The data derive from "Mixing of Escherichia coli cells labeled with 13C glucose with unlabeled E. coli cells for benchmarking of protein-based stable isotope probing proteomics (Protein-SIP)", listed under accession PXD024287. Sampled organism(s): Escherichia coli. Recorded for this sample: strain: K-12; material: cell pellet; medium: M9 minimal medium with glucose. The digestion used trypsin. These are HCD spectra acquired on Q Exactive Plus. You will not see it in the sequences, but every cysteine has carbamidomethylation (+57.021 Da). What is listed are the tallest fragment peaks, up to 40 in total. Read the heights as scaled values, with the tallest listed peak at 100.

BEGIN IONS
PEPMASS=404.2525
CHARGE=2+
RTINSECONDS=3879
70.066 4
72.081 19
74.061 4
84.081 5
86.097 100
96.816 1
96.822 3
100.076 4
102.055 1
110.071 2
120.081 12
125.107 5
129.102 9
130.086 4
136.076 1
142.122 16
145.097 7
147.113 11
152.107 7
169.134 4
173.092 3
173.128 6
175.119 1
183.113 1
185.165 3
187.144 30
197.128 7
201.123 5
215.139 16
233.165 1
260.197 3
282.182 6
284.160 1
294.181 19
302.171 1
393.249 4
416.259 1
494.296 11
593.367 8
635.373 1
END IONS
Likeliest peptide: LTVTVFK
Match confidence: 99%
Modifications: none; Theoretical neutral mass: 806.4902 Da; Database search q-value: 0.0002; Precursor neutral mass: 806.490 Da
Fragment assignments: imm(L/I) 86.097 | a2 187.144 | y2 294.181 | imm(V) 72.081 | b2 215.139 | imm(F) 120.081 | y4 494.296 | y1 147.113 | y1-H2O 129.102 | y5 593.367 | b2-H2O 197.128 | internal TV-CO 173.128 | internal TV 201.123 | imm(K-NH3) 84.081 | y1-NH3 130.086 | y3 393.249 | imm(T) 74.061 | internal TVT-H2O 284.160 | internal TVT 302.171 | internal TV-H2O 183.113